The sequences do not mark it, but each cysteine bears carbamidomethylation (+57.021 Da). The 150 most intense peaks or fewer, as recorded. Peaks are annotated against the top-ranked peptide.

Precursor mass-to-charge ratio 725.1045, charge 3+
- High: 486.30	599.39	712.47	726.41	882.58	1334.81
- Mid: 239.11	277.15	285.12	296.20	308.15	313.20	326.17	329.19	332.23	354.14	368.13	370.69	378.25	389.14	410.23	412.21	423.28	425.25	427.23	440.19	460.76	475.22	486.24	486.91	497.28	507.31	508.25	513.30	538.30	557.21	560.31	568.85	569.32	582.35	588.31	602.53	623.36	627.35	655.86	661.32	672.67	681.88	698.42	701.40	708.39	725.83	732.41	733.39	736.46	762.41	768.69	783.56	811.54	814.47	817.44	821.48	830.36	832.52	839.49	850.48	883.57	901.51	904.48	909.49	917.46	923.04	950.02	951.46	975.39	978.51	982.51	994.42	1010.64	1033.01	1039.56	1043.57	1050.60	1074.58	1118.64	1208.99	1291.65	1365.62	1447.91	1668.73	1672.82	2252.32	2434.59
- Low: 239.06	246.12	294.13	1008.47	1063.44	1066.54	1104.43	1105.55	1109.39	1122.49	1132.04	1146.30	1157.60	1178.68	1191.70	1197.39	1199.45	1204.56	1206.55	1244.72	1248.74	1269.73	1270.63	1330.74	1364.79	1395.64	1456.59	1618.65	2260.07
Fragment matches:
mz,ion
486.30,b5
599.39,b6 +I
712.47,b7 +L
296.20,b3-H2O
Sequence: SLIATILYLITSIVVLVEGR
Match confidence: possible

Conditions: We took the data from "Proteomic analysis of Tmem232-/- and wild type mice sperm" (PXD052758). Derived from Mus musculus. Sample details: material: sperm from caudal epididymis; time: 8 weeks old; multiplexed genotypes: Tmem232 knockout and wild type. The sample was digested using trypsin. The instrument used was timsTOF Pro. Charge deconvolution was applied to those fragments whose charge was readable.